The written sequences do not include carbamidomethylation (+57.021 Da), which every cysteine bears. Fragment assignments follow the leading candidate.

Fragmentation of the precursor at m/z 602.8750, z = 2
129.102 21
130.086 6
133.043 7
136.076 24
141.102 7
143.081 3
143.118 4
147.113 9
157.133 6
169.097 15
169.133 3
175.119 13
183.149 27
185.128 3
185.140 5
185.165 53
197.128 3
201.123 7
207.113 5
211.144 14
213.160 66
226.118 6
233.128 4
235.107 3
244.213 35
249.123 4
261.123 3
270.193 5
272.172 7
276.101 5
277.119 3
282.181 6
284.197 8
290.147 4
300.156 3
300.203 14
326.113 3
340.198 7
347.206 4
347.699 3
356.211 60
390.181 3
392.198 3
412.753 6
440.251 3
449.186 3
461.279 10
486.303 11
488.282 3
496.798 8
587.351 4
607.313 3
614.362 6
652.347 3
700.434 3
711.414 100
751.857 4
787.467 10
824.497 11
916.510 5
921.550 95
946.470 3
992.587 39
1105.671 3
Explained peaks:
- internal AP-CO, 141.102
- internal LA-CO, 157.133
- internal AP, 169.097
- y1, 175.119
- internal PL-CO, 183.149
- internal LA, 185.128
- a2, 185.165
- internal PL, 211.144
- b2, 213.160
- internal PQ, 226.118
- y2, 272.172
- internal LAP, 282.181
- b3, 284.197
- y6-H2O²⁺, 347.206
- y6-NH3²⁺, 347.699
- y6²⁺, 356.211
- y7²⁺, 412.753
- internal LPQT, 440.251
- y8²⁺, 461.279
- y4, 486.303
- y9-NH3²⁺, 488.282
- y9²⁺, 496.798
- y5, 614.362
- y6, 711.414
- y7, 824.497
- y8, 921.550
- y9, 992.587
- y10, 1105.671
Match: VLAPLPQTIPR - 99%
Calculated mass: 1203.7339 Da; Error: +1.2 ppm; Intensity explained: 72%; Bonds covered: 9 of 10; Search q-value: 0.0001; From protein: Serine/threonine-protein phosphatase 2A 55 kDa regulatory subunit B (EHI_148170, C4LSY7); Residues: 366-376; Organism: Entamoeba histolytica; Precursor neutral mass: 1203.735 Da; Stretches of unproven order: T8-I9
Further peaks fit a co-eluting peptide: AAFESLVQNVK, charge 2, m/z 603.33; its peaks: b2 143.081, y1 147.113, y5 587.351, y6 700.434, y7 787.467, y8 916.510

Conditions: The material is from Entamoeba histolytica HM-1:IMSS. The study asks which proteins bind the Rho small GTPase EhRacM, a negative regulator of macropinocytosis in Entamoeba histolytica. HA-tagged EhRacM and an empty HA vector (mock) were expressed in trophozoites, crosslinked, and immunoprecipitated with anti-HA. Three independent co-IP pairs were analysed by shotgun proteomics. The sample: strain: HM-1:IMSS; material: trophozoites; genotype: empty vector (pEhEx-HA mock); treatment: DSP crosslinking; medium: BIS medium; extract: anti-HA co-immunoprecipitation eluate. Digestion protease: trypsin. Measured on Orbitrap Fusion Lumos.